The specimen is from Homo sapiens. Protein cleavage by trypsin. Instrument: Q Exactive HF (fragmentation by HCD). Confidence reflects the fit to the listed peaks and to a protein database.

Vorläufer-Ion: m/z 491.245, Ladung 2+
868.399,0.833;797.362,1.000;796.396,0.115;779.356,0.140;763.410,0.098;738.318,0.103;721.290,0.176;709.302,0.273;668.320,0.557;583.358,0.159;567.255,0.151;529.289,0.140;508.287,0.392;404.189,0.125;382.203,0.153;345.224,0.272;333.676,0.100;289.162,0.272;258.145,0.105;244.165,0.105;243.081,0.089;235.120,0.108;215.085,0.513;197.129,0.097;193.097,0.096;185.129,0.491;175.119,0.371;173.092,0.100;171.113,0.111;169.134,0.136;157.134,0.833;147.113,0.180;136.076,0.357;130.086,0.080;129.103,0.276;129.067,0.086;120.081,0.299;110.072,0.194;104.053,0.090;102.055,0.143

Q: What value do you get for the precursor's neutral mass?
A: The neutral mass is 980.475 Da, from (m/z − 1.00728) × 2.

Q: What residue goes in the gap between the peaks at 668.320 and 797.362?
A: Subtraction gives 129.042, which matches the residue mass of glutamate (E) (129.043).

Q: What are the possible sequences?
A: LAEC[Carbamidomethyl]YGLR 0.99

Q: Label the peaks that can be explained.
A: 175.119 is y1 +R; 345.224 is y3 +GL; 508.287 is y4 +Y; 668.320 is y5 +C[Carbamidomethyl]; 797.362 is y6 +E; 868.399 is y7 +A; 185.129 is b2 +LA; 779.356 is y6-H2O; 157.134 is a2; 171.113 is int. GL; 102.055 is immonium E; 136.076 is immonium Y